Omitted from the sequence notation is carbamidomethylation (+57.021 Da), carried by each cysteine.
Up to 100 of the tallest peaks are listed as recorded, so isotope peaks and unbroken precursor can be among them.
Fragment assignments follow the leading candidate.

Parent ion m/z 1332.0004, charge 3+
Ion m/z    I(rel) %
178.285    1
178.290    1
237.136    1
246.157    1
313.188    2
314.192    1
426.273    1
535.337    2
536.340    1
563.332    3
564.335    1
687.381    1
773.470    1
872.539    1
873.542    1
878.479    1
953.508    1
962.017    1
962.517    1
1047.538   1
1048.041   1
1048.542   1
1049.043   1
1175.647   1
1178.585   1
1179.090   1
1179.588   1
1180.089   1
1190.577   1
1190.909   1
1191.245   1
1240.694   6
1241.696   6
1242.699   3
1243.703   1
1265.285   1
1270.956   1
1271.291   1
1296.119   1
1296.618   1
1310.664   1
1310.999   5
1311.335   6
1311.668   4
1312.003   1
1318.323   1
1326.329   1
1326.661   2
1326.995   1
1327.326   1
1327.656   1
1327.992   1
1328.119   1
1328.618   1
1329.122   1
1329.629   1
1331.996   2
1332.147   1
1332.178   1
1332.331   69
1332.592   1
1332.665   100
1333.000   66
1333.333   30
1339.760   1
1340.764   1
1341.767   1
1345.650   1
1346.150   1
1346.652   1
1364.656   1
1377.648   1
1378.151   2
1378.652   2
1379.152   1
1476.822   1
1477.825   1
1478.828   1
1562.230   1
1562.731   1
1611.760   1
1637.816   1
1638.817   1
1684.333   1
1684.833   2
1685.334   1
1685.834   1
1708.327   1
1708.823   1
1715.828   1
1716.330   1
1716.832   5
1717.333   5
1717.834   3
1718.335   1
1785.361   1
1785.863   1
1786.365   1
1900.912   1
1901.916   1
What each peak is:
246.157: y2
313.188: b3
314.192: b3 13C
426.273: b4
535.337: a5
536.340: a5 13C
563.332: b5
564.335: b5 13C
687.381: y6
773.470: b7
872.539: b8
873.542: b8 13C
1047.538: y19++
1048.041: y19++ 13C
1048.542: y19++ 13C2
1049.043: y19++ 13C3
1178.585: y21++
1179.090: y21++ 13C
1179.588: y21++ 13C2
1180.089: y21++ 13C3
1240.694: y11
1241.696: y11 13C
1242.699: y11 13C2
1243.703: y11 13C3
1339.760: y12
1340.764: y12 13C
1341.767: y12 13C2
1476.822: y13
1477.825: y13 13C
1478.828: y13 13C2
1637.816: b15
1638.817: b15 13C
1715.828: y31++
1716.330: y31++ 13C
1716.832: y31++ 13C2
1717.333: y31++ 13C3
Rank 1: AIQLHPLVCAAYNADFDGDQM(ox)AVHVPLTLEAQLEAR via the M+1 peak
Est. probability: 0.60
Competing matches: AIQLHPLVCAAYN(deam)ADFDGDQM(ox)AVHVPLTLEAQLEAR [0.15]; AIQLHPLVCAAYNADFDGDQ(deam)M(ox)AVHVPLTLEAQLEAR [0.10]
From protein: DNA-directed RNA polymerase subunit beta' (rpoC, P0A8T8); Organism: Escherichia coli

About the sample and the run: The sample is from Escherichia coli. Sample conditions: fraction: peptide SEC fraction 5. Digestion enzyme: trypsin. Instrument used: Orbitrap Fusion Lumos. Fragmentation used: HCD.